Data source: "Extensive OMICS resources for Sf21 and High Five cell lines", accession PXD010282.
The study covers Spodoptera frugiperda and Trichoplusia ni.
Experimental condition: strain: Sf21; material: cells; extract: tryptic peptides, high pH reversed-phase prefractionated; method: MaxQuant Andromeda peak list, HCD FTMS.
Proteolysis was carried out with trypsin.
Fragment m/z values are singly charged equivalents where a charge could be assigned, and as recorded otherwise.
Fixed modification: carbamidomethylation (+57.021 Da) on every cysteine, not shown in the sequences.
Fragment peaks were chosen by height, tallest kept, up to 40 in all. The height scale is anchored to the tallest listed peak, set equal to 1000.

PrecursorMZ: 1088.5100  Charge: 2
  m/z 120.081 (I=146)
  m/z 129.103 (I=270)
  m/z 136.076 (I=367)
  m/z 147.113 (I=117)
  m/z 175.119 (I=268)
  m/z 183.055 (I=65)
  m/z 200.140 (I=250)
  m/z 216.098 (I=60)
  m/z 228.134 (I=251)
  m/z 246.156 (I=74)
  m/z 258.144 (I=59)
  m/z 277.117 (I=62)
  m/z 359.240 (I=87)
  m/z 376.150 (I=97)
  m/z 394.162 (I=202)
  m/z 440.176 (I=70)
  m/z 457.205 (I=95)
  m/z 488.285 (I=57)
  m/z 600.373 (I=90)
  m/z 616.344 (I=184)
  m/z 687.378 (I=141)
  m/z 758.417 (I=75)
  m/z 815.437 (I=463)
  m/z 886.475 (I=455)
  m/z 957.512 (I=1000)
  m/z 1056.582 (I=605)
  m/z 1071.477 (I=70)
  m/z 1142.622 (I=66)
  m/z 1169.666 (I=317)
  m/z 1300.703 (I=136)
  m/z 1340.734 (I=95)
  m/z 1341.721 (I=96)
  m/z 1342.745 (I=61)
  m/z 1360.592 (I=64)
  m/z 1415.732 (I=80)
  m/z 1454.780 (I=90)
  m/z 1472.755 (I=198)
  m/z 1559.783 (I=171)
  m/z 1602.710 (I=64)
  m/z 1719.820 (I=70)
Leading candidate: NLNDCSGDMLVAAGAAGAELAR
Estimated confidence: high
Mods: only the fixed ones; Elemental formula: C87H146N28O33S2; Intensity explained: 70%; Cleavages seen: 18 of 21; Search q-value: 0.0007; Precursor neutral mass: 2175.005 Da; Residues whose order the peaks leave open: N1-L2, N3-D4, G17-A18
Annotation: 175.119 -> y1, 200.140 -> a2, 228.134 -> b2, 246.156 -> y2, 359.240 -> y3, 440.176 -> b4-NH3, 457.205 -> b4, 488.285 -> y4, 616.344 -> y6, 687.378 -> y7, 758.417 -> y8, 815.437 -> y9, 886.475 -> y10, 957.512 -> y11, 1056.582 -> y12, 1169.666 -> y13, 1300.703 -> y14, 1415.732 -> y15, 1472.755 -> y16, 1559.783 -> y17, 1719.820 -> y18